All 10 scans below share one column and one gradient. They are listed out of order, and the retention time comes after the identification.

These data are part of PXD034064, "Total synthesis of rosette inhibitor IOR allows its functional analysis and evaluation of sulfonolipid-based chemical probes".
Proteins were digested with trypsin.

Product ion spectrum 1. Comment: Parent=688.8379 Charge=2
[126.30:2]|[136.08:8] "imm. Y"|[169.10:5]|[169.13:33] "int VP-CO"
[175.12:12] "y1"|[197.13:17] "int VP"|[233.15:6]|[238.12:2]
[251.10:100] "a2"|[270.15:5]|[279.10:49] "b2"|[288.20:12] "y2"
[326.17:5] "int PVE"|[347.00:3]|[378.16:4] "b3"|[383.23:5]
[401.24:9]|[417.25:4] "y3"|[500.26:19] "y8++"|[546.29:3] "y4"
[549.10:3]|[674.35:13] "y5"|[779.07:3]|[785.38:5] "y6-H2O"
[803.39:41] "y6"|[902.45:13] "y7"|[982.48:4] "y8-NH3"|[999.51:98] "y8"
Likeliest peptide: DYVPVEQEELR
Probability correct: 0.99
RT (min): 54.3

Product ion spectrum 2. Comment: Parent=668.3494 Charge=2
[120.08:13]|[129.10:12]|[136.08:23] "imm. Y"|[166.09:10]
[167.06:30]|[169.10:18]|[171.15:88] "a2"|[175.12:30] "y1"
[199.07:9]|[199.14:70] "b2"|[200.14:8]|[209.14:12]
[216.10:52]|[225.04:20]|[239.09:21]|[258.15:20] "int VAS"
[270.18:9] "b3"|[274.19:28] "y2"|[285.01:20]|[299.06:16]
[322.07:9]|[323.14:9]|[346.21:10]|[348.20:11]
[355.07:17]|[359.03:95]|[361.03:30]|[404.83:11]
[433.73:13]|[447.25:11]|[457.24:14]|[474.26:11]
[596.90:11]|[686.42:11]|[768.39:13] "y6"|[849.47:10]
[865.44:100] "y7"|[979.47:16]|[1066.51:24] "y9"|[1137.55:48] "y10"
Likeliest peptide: VVASNPTTYEVR
Probability correct: 0.99
RT (min): 41.4

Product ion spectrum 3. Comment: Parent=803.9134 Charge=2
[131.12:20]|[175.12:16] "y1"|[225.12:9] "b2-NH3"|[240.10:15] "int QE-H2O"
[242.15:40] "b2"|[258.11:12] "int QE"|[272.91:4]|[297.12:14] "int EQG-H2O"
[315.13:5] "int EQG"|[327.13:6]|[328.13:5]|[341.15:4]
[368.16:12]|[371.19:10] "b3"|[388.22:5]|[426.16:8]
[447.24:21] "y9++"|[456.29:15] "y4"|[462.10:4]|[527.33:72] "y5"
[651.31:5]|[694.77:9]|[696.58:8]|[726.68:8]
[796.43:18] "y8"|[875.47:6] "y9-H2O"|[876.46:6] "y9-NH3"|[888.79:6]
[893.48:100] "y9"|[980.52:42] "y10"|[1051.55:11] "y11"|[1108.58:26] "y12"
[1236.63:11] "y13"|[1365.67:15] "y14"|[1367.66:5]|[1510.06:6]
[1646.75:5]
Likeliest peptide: LQEQGASPPGDAPLAR
Probability correct: 0.99
RT (min): 43.0

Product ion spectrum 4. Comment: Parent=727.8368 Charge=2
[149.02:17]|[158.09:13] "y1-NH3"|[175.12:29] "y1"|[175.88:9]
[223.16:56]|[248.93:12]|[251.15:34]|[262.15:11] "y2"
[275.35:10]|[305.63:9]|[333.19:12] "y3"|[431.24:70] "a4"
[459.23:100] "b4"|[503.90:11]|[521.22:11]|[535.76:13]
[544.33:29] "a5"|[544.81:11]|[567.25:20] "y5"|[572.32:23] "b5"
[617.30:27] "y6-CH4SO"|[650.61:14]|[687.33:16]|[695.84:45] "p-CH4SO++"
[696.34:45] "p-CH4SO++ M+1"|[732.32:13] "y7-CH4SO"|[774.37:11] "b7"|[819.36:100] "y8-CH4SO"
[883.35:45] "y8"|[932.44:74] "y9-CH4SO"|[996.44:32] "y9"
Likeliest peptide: (pyro)-QPLHLSDNSM(ox)ASR
Probability correct: 0.99
RT (min): 45.9

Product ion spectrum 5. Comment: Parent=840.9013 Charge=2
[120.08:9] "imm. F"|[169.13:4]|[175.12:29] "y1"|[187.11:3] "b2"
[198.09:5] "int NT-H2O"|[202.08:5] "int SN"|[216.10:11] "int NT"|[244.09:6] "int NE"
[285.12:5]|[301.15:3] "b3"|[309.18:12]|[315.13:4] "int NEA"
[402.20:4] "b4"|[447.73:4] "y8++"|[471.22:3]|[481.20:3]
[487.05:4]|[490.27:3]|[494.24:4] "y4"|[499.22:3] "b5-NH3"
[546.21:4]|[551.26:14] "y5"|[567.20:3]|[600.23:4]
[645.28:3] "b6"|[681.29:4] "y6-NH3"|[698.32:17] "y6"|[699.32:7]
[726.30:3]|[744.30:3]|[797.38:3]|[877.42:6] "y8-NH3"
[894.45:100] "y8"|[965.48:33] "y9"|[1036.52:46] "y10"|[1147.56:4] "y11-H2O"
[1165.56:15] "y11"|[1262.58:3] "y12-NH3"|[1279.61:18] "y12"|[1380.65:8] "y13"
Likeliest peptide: VSNTNEAAPVFGGFDR
Probability correct: 0.99
RT (min): 60.0

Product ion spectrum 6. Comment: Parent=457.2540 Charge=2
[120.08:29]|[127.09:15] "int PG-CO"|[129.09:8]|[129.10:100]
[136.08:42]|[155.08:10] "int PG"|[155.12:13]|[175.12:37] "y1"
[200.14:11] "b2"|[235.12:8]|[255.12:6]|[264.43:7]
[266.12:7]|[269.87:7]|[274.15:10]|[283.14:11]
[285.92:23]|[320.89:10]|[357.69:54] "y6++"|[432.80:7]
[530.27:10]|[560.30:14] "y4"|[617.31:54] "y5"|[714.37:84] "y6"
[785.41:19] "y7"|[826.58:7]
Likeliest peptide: KAPGAWQR
Probability correct: 0.99
RT (min): 18.2

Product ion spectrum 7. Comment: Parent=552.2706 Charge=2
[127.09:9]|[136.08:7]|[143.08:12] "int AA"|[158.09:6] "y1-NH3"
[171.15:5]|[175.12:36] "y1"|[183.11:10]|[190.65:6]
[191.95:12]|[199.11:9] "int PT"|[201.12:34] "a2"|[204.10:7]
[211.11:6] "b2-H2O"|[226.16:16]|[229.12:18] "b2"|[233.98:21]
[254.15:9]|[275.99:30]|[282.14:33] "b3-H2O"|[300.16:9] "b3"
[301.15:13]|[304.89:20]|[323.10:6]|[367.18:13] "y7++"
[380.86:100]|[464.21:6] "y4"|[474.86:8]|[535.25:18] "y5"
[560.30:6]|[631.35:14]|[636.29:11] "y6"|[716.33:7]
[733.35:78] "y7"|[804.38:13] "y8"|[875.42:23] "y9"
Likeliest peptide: EVAAPTASSDR
Probability correct: 0.99
RT (min): 21.4

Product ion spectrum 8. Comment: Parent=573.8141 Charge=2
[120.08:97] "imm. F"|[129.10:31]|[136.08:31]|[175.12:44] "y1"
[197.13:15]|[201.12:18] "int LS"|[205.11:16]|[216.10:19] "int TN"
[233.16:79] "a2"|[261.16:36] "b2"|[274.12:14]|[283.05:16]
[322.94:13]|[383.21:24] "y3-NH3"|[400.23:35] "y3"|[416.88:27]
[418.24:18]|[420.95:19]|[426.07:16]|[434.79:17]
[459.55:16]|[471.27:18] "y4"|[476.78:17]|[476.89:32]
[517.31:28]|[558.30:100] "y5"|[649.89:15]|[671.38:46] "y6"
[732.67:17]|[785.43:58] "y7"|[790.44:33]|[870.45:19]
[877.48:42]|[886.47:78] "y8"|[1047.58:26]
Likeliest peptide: LFTNLSAPQR
Probability correct: 0.99
RT (min): 51.0

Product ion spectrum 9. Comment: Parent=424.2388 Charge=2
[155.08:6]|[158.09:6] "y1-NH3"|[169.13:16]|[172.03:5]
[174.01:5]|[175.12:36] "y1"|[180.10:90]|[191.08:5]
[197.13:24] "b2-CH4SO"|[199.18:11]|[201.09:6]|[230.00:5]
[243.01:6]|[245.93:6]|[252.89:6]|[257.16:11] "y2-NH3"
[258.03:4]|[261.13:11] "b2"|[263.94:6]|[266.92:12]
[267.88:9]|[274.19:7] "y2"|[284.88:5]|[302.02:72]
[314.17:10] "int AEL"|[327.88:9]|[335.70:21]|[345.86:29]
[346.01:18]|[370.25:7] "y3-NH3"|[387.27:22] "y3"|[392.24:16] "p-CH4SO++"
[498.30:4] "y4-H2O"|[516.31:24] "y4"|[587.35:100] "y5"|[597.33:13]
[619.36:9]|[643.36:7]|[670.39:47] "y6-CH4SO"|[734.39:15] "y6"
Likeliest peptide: LM(ox)AELVR
Probability correct: 0.99
RT (min): 37.5

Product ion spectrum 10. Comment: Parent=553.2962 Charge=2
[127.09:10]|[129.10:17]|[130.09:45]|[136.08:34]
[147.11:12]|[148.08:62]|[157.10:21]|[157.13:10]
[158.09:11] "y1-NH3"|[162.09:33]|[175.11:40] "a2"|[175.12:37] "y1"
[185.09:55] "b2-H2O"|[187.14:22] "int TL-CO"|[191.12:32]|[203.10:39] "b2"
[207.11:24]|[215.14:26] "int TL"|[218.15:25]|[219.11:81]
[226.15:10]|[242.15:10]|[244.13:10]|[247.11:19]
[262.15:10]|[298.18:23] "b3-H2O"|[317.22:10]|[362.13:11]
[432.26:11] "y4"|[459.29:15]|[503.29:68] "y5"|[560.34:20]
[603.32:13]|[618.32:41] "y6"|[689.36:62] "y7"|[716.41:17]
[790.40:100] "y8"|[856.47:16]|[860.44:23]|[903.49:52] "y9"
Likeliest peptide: TTLTADASAVR
Probability correct: 0.99
RT (min): 36.2